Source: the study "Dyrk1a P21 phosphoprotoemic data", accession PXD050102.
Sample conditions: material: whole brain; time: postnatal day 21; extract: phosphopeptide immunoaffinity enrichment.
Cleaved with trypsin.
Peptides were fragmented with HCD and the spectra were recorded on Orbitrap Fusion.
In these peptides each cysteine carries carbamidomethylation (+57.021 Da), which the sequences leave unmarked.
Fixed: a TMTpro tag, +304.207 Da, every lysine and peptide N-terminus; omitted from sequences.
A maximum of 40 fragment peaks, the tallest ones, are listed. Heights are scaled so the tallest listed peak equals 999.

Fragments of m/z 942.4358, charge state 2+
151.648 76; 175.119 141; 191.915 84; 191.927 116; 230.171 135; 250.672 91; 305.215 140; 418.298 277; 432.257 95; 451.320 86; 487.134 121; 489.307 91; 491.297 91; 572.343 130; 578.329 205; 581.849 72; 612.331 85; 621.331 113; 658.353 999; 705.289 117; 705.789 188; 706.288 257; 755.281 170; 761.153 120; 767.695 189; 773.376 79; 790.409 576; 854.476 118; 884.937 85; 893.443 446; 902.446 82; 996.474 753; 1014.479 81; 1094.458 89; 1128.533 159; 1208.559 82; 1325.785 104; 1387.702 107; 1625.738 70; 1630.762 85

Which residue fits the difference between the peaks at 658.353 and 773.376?
The residue mass of aspartate (D) is 115.027, which matches the gap of 115.023.

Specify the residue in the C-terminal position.
Arginine, written R.

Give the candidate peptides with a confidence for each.
ICPDPGS[Phospho]DPEGSLR (0.99)

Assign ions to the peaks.
175.119 y1, 305.215 whole tag, 418.298 b1, 432.257 y4, 578.329 b2, 658.353 y6, 773.376 y7, 790.409 b4, 893.443 p-H3PO4 2+, 996.474 y10-H3PO4, 1094.458 y10, 1128.533 b8-H3PO4, 1208.559 y12-H3PO4

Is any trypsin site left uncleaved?
None present.